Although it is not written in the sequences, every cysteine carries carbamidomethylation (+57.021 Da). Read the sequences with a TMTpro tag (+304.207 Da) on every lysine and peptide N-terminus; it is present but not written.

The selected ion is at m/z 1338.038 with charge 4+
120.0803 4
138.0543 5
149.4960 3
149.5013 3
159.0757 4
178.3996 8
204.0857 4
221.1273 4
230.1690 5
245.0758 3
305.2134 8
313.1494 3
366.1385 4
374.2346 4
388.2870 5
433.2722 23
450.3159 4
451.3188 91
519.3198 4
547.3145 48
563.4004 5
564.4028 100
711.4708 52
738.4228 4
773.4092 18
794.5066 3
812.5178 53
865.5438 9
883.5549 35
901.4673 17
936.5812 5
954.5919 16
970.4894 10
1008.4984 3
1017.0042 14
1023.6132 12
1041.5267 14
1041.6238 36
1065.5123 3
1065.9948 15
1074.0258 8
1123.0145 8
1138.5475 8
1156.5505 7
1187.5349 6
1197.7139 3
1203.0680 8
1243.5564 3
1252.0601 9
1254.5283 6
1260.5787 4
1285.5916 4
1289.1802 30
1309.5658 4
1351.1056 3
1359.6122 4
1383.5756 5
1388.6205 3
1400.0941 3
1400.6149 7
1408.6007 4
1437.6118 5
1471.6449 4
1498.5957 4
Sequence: QNPEQS(ph)ADEDAEKNEEDS(ph)EGS(ph)S(ph)DEDEDEDGVSAATFLK
How sure: 95%
Modified residues: phosphorylation on S6, phosphorylation on S18, phosphorylation on S21 and phosphorylation on S22
Matched intensity: 85%
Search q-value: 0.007
Residues whose order the peaks leave open: P3-E4, S6-D8, A11-K13, S18-D29, G30-V31
Assignments: 120.0803 -> imm(F), 159.0757 -> SA internal, 245.0758 -> DE internal, 305.2134 -> tag ion, 433.2722 -> b1, 451.3188 -> y1, 519.3198 -> a2, 547.3145 -> b2, 564.4028 -> y2, 711.4708 -> y3, 773.4092 -> b4, 794.5066 -> y4-H2O, 812.5178 -> y4, 865.5438 -> y5-H2O, 883.5549 -> y5, 901.4673 -> b5, 936.5812 -> y6-H2O, 954.5919 -> y6, 970.4894 -> b6-H3PO4, 1017.0042 -> b13-H3PO4++, 1023.6132 -> y7-H2O, 1041.5267 -> b7-H3PO4, 1041.6238 -> y7, 1065.9948 -> b13++, 1074.0258 -> b14-H3PO4++, 1123.0145 -> b14++, 1138.5475 -> b15-H3PO4++, 1156.5505 -> b8-H3PO4, 1187.5349 -> b15++, 1197.7139 -> y9, 1203.0680 -> b16-H3PO4++, 1252.0601 -> b16++, 1254.5283 -> b8, 1260.5787 -> b17-H3PO4++, 1285.5916 -> b9-H3PO4, 1309.5658 -> b17++, 1383.5756 -> b9, 1400.6149 -> b10-H3PO4, 1408.6007 -> b19-H3PO4++, 1498.5957 -> b10

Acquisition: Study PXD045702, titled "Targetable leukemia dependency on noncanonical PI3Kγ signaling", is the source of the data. The sample material stems from Homo sapiens. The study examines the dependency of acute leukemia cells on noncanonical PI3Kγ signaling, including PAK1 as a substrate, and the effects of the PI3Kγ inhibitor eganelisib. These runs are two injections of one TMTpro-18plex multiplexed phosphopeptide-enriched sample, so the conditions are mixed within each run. Sample details: extract: phosphopeptide enrichment (Fe-NTA). enzyme=trypsin. Note that the data were acquired on Orbitrap Fusion Lumos with HCD fragmentation.